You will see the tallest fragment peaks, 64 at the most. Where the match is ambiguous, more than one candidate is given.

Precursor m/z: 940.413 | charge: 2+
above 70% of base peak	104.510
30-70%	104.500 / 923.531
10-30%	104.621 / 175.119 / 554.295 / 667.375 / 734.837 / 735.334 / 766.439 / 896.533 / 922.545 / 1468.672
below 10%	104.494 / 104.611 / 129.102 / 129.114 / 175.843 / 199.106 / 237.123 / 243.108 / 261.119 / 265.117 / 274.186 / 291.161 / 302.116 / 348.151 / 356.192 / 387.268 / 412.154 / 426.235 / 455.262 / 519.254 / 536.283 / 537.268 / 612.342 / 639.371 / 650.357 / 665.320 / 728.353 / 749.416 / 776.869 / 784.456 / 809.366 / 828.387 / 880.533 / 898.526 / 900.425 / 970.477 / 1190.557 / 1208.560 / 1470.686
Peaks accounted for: 1468.67 [y13] | 735.33 [y13^2+ M+1] | 734.84 [y13^2+] | 412.15 [b3] | 828.39 [y6] | 237.12 [a2] | 665.32 [y5] | 261.12 [y2] | 519.25 [y4-NH3] | 536.28 [y4] | 265.12 [b2] | 243.11 [y2-H2O]
First choice: TYM(+15.99)PGSQEAAYEKFNQ, probability 90%
Chemical formula: C82H118N20O29S
Backbone bonds with an ion: 6 of 15
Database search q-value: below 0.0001
Protein: L-fuculokinase (fucK, B2UN37)
Position in protein: 459-474
Taxon: Akkermansia muciniphila

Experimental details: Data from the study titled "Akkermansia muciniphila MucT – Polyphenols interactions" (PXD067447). Organism(s): Akkermansia muciniphila ATCC BAA-835. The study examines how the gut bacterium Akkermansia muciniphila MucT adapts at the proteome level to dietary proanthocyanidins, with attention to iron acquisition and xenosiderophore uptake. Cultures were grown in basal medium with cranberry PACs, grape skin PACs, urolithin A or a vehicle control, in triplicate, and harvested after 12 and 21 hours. Experimental condition: strain: MucT (ATCC BAA-835); material: cells; medium: basal medium; treatment: vehicle control; time: 21 h. The digesting enzyme was trypsin. Instrument: Orbitrap Exploris 480; fragmentation: HCD.